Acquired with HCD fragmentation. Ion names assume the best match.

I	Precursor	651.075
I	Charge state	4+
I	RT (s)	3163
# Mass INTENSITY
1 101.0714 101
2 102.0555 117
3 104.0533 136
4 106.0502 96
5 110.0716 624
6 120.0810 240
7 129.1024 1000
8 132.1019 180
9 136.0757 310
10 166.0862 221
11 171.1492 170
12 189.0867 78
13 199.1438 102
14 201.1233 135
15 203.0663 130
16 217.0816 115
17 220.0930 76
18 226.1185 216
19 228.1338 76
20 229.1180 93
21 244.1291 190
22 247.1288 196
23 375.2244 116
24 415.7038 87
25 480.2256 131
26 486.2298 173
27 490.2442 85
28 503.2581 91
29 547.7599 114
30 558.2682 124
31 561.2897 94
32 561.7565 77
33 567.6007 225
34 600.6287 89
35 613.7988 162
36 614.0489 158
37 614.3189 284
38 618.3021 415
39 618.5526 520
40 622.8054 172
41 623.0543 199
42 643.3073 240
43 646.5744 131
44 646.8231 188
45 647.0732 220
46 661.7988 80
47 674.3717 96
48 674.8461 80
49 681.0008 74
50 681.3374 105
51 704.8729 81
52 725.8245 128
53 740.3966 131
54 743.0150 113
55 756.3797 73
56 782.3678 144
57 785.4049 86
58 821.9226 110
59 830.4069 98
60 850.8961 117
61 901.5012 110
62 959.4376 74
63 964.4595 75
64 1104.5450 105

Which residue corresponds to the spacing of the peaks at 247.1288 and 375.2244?
Gap 128.0956: lysine (K), residue mass 128.0950.

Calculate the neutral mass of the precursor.
It comes to 2600.271 Da, via (m/z − 1.00728) × 4.

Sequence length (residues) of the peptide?
The peptide is 22 residues long.

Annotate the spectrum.
y1 +L 132.1019
y2 +D 247.1288
y3 +K 375.2244
y4 +D 490.2442
y5 +A 561.2897
y6 +L 674.3717
y8 +VQ 901.5012
y12^2 704.8729
y13^2 +A 740.3966
y14^2 +Y 821.9226
b4 486.2298
b5 +K 614.3189
b7 +SE 830.4069
b7^2 415.7038
b8 +E 959.4376
b8^2 480.2256
b9^2 +Y 561.7565
b11^2 +AE 661.7988
b12^2 +Q 725.8245
b13^2 +L 782.3678
b14^2 +H 850.8961
b14^3 567.6007
b15^3 +V 600.6287
b16^2 +Q 964.4595
b16^3 643.3073
b17^3 +L 681.0008
b19^3 +AD 743.0150
y2-H2O 229.1180
y7-NH3 785.4049
a1 102.0555
parent-H2O^4 646.5744
parent-NH3^4 646.8231
internal SE-CO 189.0867
internal SE 217.0816
internal VQ 228.1338
internal DK 244.1291
imm. Q 101.0714
imm. H 110.0716
imm. Y 136.0757
parent-NH3^4 isotope 647.0732
b17^3 isotope 681.3374

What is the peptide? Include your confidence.
ERAEKSEEYAEQLHVQLADKDL
Conf.: 0.99